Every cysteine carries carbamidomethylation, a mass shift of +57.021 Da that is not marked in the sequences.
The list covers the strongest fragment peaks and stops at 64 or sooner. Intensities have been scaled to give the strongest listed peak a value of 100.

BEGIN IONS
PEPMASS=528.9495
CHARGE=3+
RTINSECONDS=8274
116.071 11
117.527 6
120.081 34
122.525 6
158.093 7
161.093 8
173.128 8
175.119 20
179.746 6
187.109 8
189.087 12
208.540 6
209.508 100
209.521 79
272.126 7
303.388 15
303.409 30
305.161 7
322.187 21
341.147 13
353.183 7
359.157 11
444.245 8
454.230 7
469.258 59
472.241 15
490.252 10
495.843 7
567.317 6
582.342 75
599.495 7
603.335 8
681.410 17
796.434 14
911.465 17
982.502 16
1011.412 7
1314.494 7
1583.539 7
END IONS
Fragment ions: 120.081 (imm. F), 158.093 (y1-NH3+), 161.093 (a2+), 175.119 (y1+), 189.087 (b2+), 272.126 (b3-H2O+), 305.161 (y2-NH3+), 322.187 (y2+), 359.157 (b4-H2O+), 469.258 (y3+), 472.241 (b5-H2O+), 490.252 (b5+), 582.342 (y4+), 603.335 (b6+), 681.410 (y5+), 796.434 (y6+), 911.465 (y7+), 982.502 (y8+)
Call: TSTSIIADDVLFFR
Chance of being right: 0.99
Modified residues: none | Formula: C72H113N17O23 | Intensity explained: 51% | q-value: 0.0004 | Protein's organism: Drosophila melanogaster | Precursor neutral mass: 1583.827 Da | Order not shown by the fragments: T1-S2, T3-I5

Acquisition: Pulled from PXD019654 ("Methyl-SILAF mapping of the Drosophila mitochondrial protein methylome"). Organism(s): Drosophila melanogaster. Enzymatic digestion was performed using trypsin. The data were collected using HCD fragmentation.